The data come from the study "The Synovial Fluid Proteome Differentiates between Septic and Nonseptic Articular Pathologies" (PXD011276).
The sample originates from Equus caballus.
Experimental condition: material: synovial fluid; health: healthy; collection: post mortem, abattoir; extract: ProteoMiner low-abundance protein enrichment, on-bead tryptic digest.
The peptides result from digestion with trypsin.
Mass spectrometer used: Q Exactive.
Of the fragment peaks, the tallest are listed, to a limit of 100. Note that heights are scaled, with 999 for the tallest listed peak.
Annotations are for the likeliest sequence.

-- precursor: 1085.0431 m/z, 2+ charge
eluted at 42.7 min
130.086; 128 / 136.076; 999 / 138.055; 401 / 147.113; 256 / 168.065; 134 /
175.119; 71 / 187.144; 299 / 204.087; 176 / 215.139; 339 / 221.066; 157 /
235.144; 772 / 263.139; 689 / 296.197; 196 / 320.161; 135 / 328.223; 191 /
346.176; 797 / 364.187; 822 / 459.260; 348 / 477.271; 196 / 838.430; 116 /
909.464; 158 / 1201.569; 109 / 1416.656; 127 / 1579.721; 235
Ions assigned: 147.113 (y1 +K); 838.430 (y7); 909.464 (y8 +A); 1201.569 (y10 +YE); 1416.656 (y12 +TN); 1579.721 (y13 +Y); 263.139 (b2 +YV); 364.187 (b3 +T); 477.271 (b4 +L); 130.086 (y1-NH3); 346.176 (b3-H2O); 459.260 (b4-H2O); 235.144 (a2); 187.144 (internal-TL-CO); 215.139 (internal-TL); 328.223 (internal-TLI); 136.076 (imm. Y)
Rank 1: YVTLIYTNYEAGKEDYVK
How sure: 99%
Could also be: none in contention
Mods: none
Formula: C101H149N21O32
Monoisotopic mass: 2168.0678 Da
Precursor mass error: +1.8 ppm
Share of listed intensity explained: 84%
Bond coverage: 9 of 17
Protein's organism: Equus caballus
Neutral mass: 2168.072 Da
Stretches of unproven order: Y1-V2, T7-N8, Y9-E10, G12-V17